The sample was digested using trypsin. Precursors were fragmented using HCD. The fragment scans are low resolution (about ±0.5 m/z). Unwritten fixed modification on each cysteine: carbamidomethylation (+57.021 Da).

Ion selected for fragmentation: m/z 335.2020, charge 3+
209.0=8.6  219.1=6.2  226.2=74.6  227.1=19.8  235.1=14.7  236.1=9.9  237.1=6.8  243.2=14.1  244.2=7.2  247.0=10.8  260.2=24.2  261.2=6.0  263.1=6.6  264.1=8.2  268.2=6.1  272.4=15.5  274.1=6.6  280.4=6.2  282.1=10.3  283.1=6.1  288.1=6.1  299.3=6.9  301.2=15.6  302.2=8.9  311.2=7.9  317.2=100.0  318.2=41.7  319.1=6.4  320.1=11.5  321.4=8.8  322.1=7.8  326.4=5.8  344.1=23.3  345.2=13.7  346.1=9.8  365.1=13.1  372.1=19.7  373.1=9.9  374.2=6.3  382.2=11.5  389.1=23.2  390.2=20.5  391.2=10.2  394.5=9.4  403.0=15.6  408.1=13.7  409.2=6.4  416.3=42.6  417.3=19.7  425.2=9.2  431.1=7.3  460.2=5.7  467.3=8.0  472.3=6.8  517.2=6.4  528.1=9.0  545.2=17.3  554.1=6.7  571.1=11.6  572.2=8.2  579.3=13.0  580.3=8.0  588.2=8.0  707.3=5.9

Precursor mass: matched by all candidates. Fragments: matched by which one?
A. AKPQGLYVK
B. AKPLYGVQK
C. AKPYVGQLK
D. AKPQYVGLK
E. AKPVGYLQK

Pick D, AKPQYVGLK. The counts of b and y ions that match are 5 for A, 5 for B, 7 for C, 11 for D and 4 for E.

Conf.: 99%
Fragment ions:
y3+	317.2
y4+	416.3
y2+	260.2
b6++	344.1
y7++	403.0
y2-NH3+	243.2
y5+	579.3
b4+	425.2
b5+	588.2
y6+	707.3